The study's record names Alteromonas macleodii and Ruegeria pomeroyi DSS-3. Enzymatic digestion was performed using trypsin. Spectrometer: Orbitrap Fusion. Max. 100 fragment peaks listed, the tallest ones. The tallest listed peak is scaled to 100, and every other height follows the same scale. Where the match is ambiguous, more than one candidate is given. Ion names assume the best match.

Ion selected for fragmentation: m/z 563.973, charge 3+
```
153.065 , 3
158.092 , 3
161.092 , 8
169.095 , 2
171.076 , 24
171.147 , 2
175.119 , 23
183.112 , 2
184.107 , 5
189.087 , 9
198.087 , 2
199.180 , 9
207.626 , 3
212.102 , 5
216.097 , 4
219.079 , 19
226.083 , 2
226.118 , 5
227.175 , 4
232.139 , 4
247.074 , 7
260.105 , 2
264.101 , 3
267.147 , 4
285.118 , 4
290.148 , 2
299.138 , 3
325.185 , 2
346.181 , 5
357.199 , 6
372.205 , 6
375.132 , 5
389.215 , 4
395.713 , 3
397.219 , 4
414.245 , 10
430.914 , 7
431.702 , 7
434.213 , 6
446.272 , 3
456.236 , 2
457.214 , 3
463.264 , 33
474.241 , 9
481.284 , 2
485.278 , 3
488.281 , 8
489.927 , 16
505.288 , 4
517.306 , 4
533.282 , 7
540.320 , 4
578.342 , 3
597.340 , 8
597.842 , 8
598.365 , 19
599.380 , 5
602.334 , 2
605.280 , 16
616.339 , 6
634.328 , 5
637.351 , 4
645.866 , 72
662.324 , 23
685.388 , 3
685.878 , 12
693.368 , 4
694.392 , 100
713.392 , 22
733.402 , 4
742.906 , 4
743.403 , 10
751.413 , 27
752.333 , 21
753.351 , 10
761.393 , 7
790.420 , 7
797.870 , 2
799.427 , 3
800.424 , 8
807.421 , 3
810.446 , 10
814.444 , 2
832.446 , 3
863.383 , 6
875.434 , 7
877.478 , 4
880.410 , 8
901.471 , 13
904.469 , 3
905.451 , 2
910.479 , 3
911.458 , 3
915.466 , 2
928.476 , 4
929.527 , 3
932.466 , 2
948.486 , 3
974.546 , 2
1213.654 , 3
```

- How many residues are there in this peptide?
  16 residues in total.

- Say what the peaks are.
  175.119 = y1, 414.245 = y4, 207.626 = y4++, 485.278 = y5, 598.365 = y6, 713.392 = y7, 357.199 = y7++, 810.446 = y8, 540.320 = y10++, 597.340 = y11++, 645.866 = y12++, 694.392 = y13++, 463.264 = y13+++, 751.413 = y14++, 189.087 = b2, 158.092 = y1-NH3, 397.219 = y4-NH3, 637.351 = y12-NH3++, 685.388 = y13-H2O++, 685.878 = y13-NH3++, 742.906 = y14-NH3++, 171.076 = b2-H2O, 285.118 = b3-H2O, 161.092 = a2, 169.095 = AP internal, 184.107 = NP-CO internal, 198.087 = TN-H2O internal, 212.102 = NP internal, 216.097 = TN internal, 325.185 = PNL internal, 481.284 = PNLR internal, 578.342 = PPNLR internal, 693.368 = PNLRPD internal, 597.842 = y11++ M+1

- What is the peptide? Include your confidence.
  STNPPNLRPDLAPAAR
Match confidence: high, 99%